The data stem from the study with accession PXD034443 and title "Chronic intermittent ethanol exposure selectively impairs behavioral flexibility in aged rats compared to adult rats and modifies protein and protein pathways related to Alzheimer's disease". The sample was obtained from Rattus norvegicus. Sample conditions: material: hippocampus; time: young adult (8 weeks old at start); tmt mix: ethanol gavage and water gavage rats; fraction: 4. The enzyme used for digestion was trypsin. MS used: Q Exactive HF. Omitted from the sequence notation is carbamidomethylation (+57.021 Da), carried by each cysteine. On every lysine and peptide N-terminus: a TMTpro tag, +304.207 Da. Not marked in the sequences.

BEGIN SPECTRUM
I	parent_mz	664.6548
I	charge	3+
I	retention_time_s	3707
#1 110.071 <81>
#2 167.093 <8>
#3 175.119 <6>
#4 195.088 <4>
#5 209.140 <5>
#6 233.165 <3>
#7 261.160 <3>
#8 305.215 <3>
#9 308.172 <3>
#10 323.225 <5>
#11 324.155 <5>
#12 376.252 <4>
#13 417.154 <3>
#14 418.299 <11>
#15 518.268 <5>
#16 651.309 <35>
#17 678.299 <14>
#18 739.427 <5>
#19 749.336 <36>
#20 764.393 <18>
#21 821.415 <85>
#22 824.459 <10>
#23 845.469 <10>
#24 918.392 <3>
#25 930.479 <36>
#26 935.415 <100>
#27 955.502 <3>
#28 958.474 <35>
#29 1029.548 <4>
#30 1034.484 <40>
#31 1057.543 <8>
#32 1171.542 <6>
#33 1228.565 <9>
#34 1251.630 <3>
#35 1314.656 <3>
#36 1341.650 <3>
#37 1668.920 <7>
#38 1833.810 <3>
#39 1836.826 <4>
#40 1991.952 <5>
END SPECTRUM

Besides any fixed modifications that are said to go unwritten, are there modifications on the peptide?
No, there is none to report.

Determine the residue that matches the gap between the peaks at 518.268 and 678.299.
Subtraction gives 160.031, which matches the residue mass of cysteine (C) with carbamidomethylation (160.031).

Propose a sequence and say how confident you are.
1) ACDLGHVWACANASR: 99%

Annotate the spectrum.
110.071 [immonium H] | 167.093 [int GH-28] | 175.119 [y1] | 195.088 [int GH] | 305.215 [whole tag] | 308.172 [int LGH] | 376.252 [b1] | 417.154 [int ACAN] | 518.268 [y5] | 651.309 [b3] | 678.299 [y6] | 749.336 [y7] | 764.393 [b4] | 821.415 [b5] | 918.392 [y8-17] | 930.479 [a6] | 935.415 [y8] | 958.474 [b6] | 1029.548 [a7] | 1034.484 [y9] | 1057.543 [b7] | 1171.542 [y10] | 1228.565 [y11] | 1314.656 [b9] | 1341.650 [y12] | 1991.952 [prec]

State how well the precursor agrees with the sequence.
Theoretical m/z = 664.6548, thus error = 0.0 ppm.

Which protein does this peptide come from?
Cytochrome c oxidase assembly factor 7 (Coa7, A6JYU7), residues 178 to 192.